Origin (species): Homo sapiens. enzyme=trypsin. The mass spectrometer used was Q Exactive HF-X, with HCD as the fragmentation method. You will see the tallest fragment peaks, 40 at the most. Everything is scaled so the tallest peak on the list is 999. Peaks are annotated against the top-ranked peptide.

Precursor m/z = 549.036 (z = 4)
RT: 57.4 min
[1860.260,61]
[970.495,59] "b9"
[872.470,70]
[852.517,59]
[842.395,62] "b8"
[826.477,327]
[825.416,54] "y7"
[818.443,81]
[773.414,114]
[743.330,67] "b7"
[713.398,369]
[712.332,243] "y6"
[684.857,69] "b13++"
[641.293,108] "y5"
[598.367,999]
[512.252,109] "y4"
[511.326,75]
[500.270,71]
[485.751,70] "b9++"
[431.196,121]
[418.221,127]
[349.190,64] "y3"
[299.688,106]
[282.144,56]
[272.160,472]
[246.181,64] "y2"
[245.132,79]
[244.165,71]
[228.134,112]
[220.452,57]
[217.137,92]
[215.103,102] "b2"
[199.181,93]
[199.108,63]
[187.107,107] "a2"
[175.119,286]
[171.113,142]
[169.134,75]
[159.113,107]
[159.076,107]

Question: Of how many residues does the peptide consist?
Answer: The peptide has 20 residues.

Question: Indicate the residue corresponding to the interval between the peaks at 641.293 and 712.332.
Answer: The interval measures 71.039 and matches alanine (A), residue mass 71.037.

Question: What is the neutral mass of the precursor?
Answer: The neutral mass is 2192.115 Da, from (m/z − 1.00728) × 4.

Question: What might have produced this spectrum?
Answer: VDAERDGVKVPTTLAEYCVK (confident)

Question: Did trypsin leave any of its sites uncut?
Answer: The sequence shows 2: after R5 and K9.

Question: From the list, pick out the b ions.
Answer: b2, b7, b8, b9 and b13.

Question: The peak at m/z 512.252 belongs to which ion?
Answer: m/z 512.252 is due to y4, that is, the last 4 residues (YCVK), charge 1+.

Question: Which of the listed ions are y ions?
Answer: y2, y3, y4, y5, y6 and y7.